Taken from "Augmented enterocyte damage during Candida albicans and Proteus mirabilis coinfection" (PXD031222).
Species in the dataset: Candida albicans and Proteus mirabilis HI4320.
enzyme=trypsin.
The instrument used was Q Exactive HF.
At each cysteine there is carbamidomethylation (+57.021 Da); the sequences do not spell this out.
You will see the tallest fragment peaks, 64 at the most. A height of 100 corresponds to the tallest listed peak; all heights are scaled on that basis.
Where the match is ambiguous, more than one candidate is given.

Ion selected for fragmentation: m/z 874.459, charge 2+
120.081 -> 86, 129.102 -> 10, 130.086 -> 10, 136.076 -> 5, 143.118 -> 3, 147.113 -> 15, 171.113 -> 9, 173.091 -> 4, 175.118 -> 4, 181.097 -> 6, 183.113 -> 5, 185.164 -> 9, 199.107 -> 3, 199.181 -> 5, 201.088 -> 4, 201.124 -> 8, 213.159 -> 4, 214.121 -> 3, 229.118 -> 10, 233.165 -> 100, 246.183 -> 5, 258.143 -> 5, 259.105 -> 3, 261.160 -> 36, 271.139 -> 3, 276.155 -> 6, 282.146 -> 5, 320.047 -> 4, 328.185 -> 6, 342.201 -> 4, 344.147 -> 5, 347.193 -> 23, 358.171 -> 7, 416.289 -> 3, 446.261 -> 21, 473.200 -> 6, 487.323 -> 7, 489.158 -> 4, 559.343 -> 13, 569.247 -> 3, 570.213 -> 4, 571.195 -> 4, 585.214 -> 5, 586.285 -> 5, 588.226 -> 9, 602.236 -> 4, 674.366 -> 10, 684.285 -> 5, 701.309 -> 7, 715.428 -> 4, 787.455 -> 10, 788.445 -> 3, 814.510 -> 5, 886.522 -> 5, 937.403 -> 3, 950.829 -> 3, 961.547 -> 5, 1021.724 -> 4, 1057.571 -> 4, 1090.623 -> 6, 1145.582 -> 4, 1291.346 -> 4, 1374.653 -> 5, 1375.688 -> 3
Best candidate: FILDDSGNVLDIVAEK
Confidence: confident
Mods: none | Chemical formula: C78H126N18O27 | Calculated monoisotopic mass: 1746.9040 Da | Intensity explained: 73% | Cleavages seen: 9 of 15 | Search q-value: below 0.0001 | Protein: Exoribonuclease 2 (rnb, B4EW02) | Position in protein: 370-385 | Taxon: Proteus mirabilis | Neutral mass: 1746.903 Da | Order not fixed by the main ion series: F1-I2, L3-N8
Peak identities:
| m/z | ion |
|---|---|
| 147.113 | y(1)+ |
| 276.155 | y(2)+ |
| 347.193 | y(3)+ |
| 446.261 | y(4)+ |
| 559.343 | y(5)+ |
| 674.366 | y(6)+ |
| 787.455 | y(7)+ |
| 886.522 | y(8)+ |
| 261.160 | b(2)+ |
| 129.102 | y(1)-H2O+ |
| 130.086 | y(1)-NH3+ |
| 258.143 | y(2)-H2O+ |
| 586.285 | b(5)-H2O+ |
| 233.165 | a(2)+ |
| 143.118 | int(VA-CO) |
| 171.113 | int(VA) |
| 173.091 | int(AE-CO) |
| 185.164 | int(VL-CO) |
| 201.088 | int(AE) |
| 201.124 | int(LD-CO) |
| 213.159 | int(VL) |
| 229.118 | int(LD) |
| 259.105 | int(SGN) |
| 271.139 | int(GNV) |
| 328.185 | int(VLD) |
| 342.201 | int(ILD) |
| 344.147 | int(LDD) |
| 358.171 | int(SGNV) |
| 120.081 | immonium F |